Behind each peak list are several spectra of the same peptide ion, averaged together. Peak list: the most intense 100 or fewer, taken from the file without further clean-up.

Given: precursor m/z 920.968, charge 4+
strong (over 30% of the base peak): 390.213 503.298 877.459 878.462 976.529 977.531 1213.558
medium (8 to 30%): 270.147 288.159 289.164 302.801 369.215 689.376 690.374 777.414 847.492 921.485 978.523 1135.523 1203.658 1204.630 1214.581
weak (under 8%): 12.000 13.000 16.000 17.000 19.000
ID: TVSVFGETC[+57.0215]ATPVGPAAGPHTQLAQNIVTSWLTGGR (prob. 0.60); else anything else (prob. 0.40)
Assignments: 289.164 y3; 390.213 y4; 503.298 y5; 689.376 y6; 877.459 y8; 976.529 y9; 1203.658 y11; 288.159 b3; 270.147 b3-H2O; 369.215 b4-H2O; 1135.523 b11-H2O; 690.374 y6 M+1; 878.462 y8 M+1; 977.531 y9 M+1; 978.523 y9 M+2

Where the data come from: Origin (species): Escherichia coli. Fragmentation used: HCD.